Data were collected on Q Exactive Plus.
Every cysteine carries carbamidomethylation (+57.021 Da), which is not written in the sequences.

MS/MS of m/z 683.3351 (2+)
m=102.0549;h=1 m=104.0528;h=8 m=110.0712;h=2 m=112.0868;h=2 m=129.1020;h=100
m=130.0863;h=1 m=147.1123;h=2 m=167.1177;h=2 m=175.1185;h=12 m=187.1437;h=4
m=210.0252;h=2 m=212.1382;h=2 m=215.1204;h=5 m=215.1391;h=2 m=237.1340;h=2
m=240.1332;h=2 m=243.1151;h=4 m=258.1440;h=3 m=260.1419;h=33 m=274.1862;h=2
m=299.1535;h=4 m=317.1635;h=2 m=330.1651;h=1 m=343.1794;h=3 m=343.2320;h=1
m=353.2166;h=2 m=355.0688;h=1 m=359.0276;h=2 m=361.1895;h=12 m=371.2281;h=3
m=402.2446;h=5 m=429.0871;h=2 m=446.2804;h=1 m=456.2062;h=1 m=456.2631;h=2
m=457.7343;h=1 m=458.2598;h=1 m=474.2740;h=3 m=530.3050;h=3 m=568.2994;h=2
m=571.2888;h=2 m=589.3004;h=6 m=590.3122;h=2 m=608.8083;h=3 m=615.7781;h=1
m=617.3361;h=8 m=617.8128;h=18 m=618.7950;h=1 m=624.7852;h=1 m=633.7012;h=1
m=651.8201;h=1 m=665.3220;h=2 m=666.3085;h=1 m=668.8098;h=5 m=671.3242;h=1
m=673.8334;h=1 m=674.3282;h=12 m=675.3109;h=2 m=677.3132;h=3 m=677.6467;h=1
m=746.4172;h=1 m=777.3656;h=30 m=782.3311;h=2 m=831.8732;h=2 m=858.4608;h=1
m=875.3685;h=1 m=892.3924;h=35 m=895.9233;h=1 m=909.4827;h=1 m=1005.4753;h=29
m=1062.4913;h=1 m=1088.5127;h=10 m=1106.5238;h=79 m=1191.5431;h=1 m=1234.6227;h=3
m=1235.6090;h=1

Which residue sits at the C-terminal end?
Arginine (R).

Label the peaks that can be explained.
y1 = 175.12; y2 = 274.19; y4 = 402.24; y5 = 530.31; y6 = 617.34; y7 = 777.37; y8 = 892.39; y9 = 1005.48; y10 = 1106.52; y11 = 1234.62; y11 2+ = 617.81; b2 = 260.14; b3 = 361.19; b4 = 474.27; b5 = 589.30; b11 = 1191.54; y8-NH3 = 875.37; y10-H2O = 1088.51; y11-H2O 2+ = 608.81; b2-NH3 = 243.12; b3-H2O = 343.18; b4-H2O = 456.26; b5-H2O = 571.29; a4 = 446.28; prec-H2O 2+ = 674.33; TL-CO internal = 187.14; TL internal = 215.14; TLD internal = 330.17; KTL internal = 343.23; KTLD internal = 458.26; imm. M = 104.05; imm. R-NH3 = 112.09; b5 iso1 = 590.31; y11 iso1 = 1235.61

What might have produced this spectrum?
MKTLDCSQGAVR [firm]

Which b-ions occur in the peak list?
b2, b3, b4, b5 and b11.